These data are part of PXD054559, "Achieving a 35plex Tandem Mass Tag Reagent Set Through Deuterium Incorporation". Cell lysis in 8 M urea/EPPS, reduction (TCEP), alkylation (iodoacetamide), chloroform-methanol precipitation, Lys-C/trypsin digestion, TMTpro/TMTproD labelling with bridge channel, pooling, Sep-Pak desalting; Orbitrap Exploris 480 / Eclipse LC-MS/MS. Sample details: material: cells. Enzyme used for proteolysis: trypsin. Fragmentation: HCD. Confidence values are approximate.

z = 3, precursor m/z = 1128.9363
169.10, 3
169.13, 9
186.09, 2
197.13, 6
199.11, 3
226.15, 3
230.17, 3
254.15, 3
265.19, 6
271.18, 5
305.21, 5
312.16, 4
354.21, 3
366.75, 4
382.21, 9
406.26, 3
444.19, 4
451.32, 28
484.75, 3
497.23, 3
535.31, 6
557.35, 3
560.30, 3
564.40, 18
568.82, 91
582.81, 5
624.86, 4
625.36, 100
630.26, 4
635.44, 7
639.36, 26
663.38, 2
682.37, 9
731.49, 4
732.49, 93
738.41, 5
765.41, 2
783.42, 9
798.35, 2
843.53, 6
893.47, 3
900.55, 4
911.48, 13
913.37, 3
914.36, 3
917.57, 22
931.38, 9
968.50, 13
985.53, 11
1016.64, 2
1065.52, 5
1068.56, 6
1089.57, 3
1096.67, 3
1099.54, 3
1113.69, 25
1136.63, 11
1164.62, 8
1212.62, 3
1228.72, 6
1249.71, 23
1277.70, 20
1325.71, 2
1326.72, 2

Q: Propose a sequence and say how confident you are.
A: [TMTpro]-TEFTQGMILPTM[Oxidation]NGESVDPVGQPALK[TMTpro]
Estimated confidence: 90%

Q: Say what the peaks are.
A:
* 169.10 = internal PA
* 169.13 = internal PV-28
* 186.09 = internal QG
* 197.13 = internal PV
* 199.11 = internal PT
* 254.15 = internal PVG
* 305.21 = cleaved tag
* 312.16 = internal VDP
* 366.75 = y4(2+)
* 382.21 = internal PVGQ
* 406.26 = b1
* 451.32 = y1
* 535.31 = b2
* 557.35 = y8(2+)
* 564.40 = y2
* 635.44 = y3
* 682.37 = b3
* 732.49 = y4
* 765.41 = b4-18
* 783.42 = b4
* 843.53 = y5-17
* 893.47 = b5-18
* 900.55 = y6-17
* 911.48 = b5
* 917.57 = y6
* 968.50 = b6
* 1016.64 = y7
* 1096.67 = y8-17
* 1099.54 = b7
* 1113.69 = y8
* 1212.62 = b8
* 1228.72 = y9
* 1325.71 = b9
* 1326.72 = b9 13C

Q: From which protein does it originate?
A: Activator of 90 kDa heat shock protein ATPase homolog 1 (AHSA1, O95433), residues 157 to 182.

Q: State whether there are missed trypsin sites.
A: The peptide contains none.